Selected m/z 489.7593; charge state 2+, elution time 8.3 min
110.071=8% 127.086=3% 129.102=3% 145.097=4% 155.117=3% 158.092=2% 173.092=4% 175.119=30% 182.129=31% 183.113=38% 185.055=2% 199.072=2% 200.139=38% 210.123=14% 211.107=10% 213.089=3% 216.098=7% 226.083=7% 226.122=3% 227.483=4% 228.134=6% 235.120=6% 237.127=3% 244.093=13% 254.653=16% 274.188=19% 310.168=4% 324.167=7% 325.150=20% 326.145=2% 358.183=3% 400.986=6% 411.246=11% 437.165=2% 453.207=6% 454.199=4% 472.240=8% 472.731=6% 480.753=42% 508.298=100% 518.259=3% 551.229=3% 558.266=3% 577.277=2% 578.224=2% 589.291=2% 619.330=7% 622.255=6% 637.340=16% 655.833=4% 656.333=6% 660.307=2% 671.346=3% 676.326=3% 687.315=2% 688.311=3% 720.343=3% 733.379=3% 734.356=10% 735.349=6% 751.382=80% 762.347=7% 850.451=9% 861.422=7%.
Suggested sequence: QVNEPHVR (confident)
Monoisotopic mass: 977.5043 Da
Error: -0.2 ppm
Share of listed intensity explained: 71%
Backbone bonds with an ion: 7 of 7
Source protein: Collagen alpha-1(VI) chain (COL6A1, E1BI98)
Protein positions: 976-983
Organism: Bos taurus
Residues the ladder does not order: none
Annotated peaks: 175.119: y1 | 274.188: y2 | 411.246: y3 | 508.298: y4 | 254.653: y4^2 | 637.340: y5 | 751.382: y6 | 850.451: y7 | 228.134: b2 | 158.092: y1-17 | 619.330: y5-18 | 310.168: y5-18^2 | 733.379: y6-18 | 734.356: y6-17 | 210.123: b2-18 | 211.107: b2-17 | 324.167: b3-18 | 325.150: b3-17 | 453.207: b4-18 | 687.315: b6-18 | 200.139: a2 | 480.753: precursor-18^2 | 216.098: int(NE-28) | 226.083: int(NE-18) | 235.120: int(PH) | 244.093: int(NE) | 110.071: Imm-H

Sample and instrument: Source species: Bos taurus. Rumen epithelium ground in liquid nitrogen, lysed in urea buffer, reduced, alkylated, acetone precipitated, trypsin digested and C18 desalted. Label-free nanoLC-MS/MS on a C18 column with a Q Exactive HF, data-dependent top-40 HCD. Experimental condition: strain: Holstein; material: rumen epithelium. Protein cleavage by trypsin. The instrument in this experiment was Q Exactive HF; ions were fragmented by HCD.